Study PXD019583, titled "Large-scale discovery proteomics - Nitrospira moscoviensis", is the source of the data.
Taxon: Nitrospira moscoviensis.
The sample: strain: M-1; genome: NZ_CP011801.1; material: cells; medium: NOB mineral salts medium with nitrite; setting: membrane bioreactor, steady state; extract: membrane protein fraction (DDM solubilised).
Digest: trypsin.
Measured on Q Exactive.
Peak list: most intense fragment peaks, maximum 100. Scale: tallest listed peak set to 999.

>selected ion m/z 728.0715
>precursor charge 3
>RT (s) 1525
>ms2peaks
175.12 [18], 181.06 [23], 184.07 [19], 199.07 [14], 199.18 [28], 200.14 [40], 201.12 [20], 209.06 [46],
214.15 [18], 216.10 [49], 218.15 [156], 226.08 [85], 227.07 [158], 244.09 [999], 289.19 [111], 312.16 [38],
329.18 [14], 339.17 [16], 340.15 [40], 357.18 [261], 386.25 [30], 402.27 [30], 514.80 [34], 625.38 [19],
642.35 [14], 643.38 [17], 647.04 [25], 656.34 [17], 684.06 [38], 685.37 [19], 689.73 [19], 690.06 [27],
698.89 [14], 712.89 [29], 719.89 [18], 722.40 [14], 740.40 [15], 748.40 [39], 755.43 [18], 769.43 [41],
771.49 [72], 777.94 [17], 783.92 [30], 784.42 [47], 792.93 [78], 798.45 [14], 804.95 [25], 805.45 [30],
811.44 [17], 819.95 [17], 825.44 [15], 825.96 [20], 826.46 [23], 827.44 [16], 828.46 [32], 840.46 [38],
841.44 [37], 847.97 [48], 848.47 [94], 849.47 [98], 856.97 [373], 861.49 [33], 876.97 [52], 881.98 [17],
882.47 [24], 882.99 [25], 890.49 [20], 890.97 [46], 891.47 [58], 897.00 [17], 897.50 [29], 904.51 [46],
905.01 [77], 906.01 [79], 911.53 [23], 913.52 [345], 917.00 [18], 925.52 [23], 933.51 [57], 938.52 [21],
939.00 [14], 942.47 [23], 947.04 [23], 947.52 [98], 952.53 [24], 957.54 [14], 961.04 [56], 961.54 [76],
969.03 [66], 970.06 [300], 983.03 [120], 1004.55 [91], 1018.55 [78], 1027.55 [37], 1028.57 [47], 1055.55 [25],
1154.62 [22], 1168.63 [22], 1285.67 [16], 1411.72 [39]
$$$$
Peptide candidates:
#1 DQLIGTLRQEAADRNVIAAK | 99%
Molecular formula: C92H160N30O31 | Theoretical neutral mass: 2181.1866 Da | Matched intensity: 72% | Backbone bonds with an ion: 15 of 19 | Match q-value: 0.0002 | Protein's organism: Nitrospira moscoviensis | Residues the ladder does not order: L7-R8, Q9-E10, A11-D13
Matched peaks:
mz,ion
200.14,y2-18
201.12,y2-17
216.10,a2
218.15,y2
226.08,b2-18
227.07,b2-17
244.09,b2
289.19,y3
329.18,a3
339.17,b3-18
340.15,b3-17
357.18,b3
386.25,y7^2
402.27,y4
514.80,y10^2
647.04,y18^3
689.73,y19^3
690.06,y19^3 13C
712.89,y13-17^2
722.40,p-17^3
769.43,y14-17^2
771.49,y7
777.94,y14^2
784.42,b14^2
819.95,y15-17^2
828.46,y15^2
841.44,b15^2
847.97,y16-18^2
848.47,y16-17^2
856.97,y16^2
882.47,b16-17^2
890.97,b16^2
891.47,b16^2 13C
904.51,y17-18^2
905.01,y17-17^2
913.52,y17^2
939.00,b17-17^2
947.52,b17^2
961.54,y18-17^2
970.06,y18^2
983.03,b18^2
1018.55,b19^2
1154.62,b10
1285.67,y12
1411.72,b13